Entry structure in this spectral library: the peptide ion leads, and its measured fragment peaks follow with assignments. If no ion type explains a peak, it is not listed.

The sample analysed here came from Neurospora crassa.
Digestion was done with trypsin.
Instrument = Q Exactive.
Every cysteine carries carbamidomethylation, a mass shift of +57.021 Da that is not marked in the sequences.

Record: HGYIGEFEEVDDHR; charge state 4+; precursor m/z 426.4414
102.056;26 <immonium E>
110.072;29 <immonium H>
112.087;3 <immonium R-17>
120.081;100 <immonium F>
136.076;50 <immonium Y>
143.118;14 <int IG-28>
159.077;31 <int GE-28>
171.113;3 <int IG>
175.119;31 <y(1)>
187.072;36 <int GE>
195.089;29 <b(2)>
249.124;18 <int EF-28>
277.119;10 <int EF>
312.179;72 <y(2)>
340.142;27 <b(3)-18>
358.151;26 <b(3)>
376.670;4 <y(6)-18^2>
441.190;7 <y(7)-18^2>
443.239;3 <a(4)>
471.235;9 <b(4)>
528.257;12 <b(5)>
542.230;12 <y(4)>
641.297;10 <y(5)>
657.298;7 <b(6)>
770.333;7 <y(6)>
Assignment confidence: firm, 99%